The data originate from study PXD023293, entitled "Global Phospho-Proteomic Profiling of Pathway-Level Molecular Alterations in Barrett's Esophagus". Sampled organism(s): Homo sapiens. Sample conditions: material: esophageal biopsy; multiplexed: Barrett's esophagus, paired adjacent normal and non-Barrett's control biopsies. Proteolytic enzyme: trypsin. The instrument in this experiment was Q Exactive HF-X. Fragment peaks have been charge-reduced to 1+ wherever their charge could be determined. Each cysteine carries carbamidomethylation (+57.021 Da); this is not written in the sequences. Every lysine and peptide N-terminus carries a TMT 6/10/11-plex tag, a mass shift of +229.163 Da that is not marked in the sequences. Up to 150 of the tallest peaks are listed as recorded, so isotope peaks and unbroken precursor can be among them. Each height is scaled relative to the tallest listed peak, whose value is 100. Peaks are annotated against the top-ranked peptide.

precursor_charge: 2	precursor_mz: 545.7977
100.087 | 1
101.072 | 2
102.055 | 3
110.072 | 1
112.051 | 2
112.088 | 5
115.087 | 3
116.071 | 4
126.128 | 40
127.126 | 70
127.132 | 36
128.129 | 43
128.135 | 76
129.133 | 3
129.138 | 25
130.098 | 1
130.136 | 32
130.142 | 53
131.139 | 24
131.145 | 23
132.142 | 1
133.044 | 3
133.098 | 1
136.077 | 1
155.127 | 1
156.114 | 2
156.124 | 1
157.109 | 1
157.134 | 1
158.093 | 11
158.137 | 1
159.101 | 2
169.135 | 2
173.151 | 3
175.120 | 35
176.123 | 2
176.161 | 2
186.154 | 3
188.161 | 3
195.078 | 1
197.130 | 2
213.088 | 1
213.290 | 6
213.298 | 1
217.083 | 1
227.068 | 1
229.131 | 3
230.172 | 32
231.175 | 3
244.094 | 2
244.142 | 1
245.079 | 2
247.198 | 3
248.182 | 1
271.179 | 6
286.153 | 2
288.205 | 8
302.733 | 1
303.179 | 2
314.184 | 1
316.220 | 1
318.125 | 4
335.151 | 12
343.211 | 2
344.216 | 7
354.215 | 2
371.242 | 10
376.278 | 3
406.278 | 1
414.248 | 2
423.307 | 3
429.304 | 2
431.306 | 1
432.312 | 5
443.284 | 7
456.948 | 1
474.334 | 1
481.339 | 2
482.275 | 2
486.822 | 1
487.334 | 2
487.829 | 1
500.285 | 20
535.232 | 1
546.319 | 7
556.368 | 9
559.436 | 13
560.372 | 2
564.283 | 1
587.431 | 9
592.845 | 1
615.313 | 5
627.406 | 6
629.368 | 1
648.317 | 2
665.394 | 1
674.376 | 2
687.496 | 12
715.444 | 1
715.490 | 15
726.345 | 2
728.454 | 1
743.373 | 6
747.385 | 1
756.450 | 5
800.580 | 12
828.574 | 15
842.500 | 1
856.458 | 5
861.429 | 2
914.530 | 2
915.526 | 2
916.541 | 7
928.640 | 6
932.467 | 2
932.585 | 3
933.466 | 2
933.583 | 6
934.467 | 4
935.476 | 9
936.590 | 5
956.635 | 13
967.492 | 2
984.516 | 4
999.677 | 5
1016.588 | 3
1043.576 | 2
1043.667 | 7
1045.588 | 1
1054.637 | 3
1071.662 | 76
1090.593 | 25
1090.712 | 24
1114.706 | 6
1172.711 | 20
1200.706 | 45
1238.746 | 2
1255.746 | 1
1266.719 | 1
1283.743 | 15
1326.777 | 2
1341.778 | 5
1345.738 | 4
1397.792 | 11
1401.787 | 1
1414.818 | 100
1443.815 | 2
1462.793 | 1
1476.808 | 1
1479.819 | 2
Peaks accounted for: 102.055 immonium E; 112.088 immonium R-NH3; 126.128 reporter ion; 127.126 reporter ion; 127.132 reporter ion; 128.129 reporter ion; 128.135 reporter ion; 129.133 reporter ion; 129.138 reporter ion; 130.136 reporter ion; 130.142 reporter ion; 131.139 reporter ion; 131.145 reporter ion; 132.142 reporter ion isotope; 133.044 immonium C(cam); 157.109 y1-H2O; 158.093 y1-NH3; 175.120 y1; 176.123 y1 isotope; 230.172 cleaved tag; 231.175 cleaved tag isotope; 316.220 a1; 318.125 y2-NH3; 335.151 y2; 344.216 b1; 443.284 b2; 535.232 y4; 556.368 b3; 627.406 b4; 648.317 y5; 728.454 a5; 747.385 y6; 756.450 b5; 1090.593 precursor
Suggested sequence: NVLAECR
Match confidence: 90%
Molecular formula: C42[13C]4H80N13[15N]O14S
Mass error: +0.4 ppm
Share of listed intensity explained: 47%
Cleavages seen: 6 of 6
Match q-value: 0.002
From protein: Vacuolar fusion protein MON1 homolog B (MON1B, Q7L1V2)
Residues: 292-298
Organism: Homo sapiens
Order not shown by the fragments: none